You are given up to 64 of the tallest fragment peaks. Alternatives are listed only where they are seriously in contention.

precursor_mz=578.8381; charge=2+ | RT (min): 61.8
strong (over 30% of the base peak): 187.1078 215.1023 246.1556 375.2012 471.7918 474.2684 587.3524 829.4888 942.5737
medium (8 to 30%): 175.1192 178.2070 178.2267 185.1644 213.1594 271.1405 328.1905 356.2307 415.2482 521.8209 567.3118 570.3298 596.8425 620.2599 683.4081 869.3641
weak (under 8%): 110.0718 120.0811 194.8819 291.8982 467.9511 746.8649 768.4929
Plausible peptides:
  DVLK[GG]LVEAR (almost certain)
Modifications: a diglycine remnant of ubiquitin on K4
Chemical formula: C50H89N15O16
Precursor error: +0.4 ppm
Backbone bonds with an ion: 7 of 8
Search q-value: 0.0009
From protein: Importin subunit beta-1 (KPNB1, Q14974)
Position in protein: 832-840
Neutral mass: 1155.662 Da
Assignments: y1 175.1192, VL-CO internal 185.1644, a2 187.1078, VL internal 213.1594, b2 215.1023, y2 246.1556, b3 328.1905, LK[GG] internal 356.2307, y3 375.2012, y6++ 415.2482, y7++ 471.7918, y4 474.2684, b4 570.3298, y5 587.3524, b5 683.4081, y6 829.4888, y7 942.5737

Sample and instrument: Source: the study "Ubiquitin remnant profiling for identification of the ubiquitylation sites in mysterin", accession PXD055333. The sample was sourced from Homo sapiens. Experimental condition: strain: HEK293T; material: cells; extract: K-ε-GG ubiquitin remnant peptide enrichment. Proteins were digested with trypsin. Fragmentation was carried out by HCD, with Orbitrap Fusion Lumos as the instrument.